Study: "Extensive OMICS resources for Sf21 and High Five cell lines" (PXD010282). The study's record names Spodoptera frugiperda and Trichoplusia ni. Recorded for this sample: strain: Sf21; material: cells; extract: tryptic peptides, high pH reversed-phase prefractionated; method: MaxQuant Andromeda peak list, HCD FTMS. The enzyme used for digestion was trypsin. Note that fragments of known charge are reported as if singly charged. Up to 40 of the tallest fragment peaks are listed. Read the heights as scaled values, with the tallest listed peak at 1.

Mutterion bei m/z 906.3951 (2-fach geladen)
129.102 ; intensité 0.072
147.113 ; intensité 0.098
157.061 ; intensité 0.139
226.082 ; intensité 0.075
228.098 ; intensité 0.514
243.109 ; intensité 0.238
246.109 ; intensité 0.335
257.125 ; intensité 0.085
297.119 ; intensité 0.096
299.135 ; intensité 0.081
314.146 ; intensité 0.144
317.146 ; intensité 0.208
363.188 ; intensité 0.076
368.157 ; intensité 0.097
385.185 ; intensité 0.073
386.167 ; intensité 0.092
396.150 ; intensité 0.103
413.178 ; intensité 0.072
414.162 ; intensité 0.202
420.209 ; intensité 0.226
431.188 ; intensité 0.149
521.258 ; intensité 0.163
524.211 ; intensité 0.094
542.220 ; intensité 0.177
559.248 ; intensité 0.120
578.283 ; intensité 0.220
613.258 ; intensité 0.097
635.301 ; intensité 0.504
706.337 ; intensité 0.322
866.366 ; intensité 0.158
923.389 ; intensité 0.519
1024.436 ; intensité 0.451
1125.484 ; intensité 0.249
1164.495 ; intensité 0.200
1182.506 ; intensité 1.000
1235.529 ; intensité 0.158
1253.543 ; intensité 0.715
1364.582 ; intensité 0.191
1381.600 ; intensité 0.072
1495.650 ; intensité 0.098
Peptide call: SSAANQAGTTGC(cam)AGGTGSEK
Certainty: 0.99
Formula: C68H114N24O32S
Precursor mass error: +0.3 ppm
Explained intensity: 94%
Cleavages seen: 16 of 19
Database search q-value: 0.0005
Marked peaks: [(1182.506, "y13"), (1253.543, "y14"), (923.389, "y10"), (228.098, "b3-H2O"), (635.301, "y7"), (1024.436, "y11"), (246.109, "b3"), (706.337, "y8"), (1125.484, "y12"), (243.109, "int NQ"), (420.209, "y4"), (578.283, "y6"), (317.146, "b4"), (414.162, "b5-NH3"), (1164.495, "y13-H2O"), (1364.582, "y15-NH3"), (542.220, "b6-NH3"), (521.258, "y5"), (866.366, "y9"), (1235.529, "y14-H2O"), (431.188, "b5"), (314.146, "int ANQ"), (157.061, "b2-H2O"), (559.248, "b6"), (147.113, "y1"), (1495.650, "y16"), (613.258, "b7-NH3"), (257.125, "int AAN"), (299.135, "b4-H2O"), (363.188, "y3"), (385.185, "int AANQ"), (129.102, "y1-H2O"), (413.178, "b5-H2O"), (1381.600, "y15")]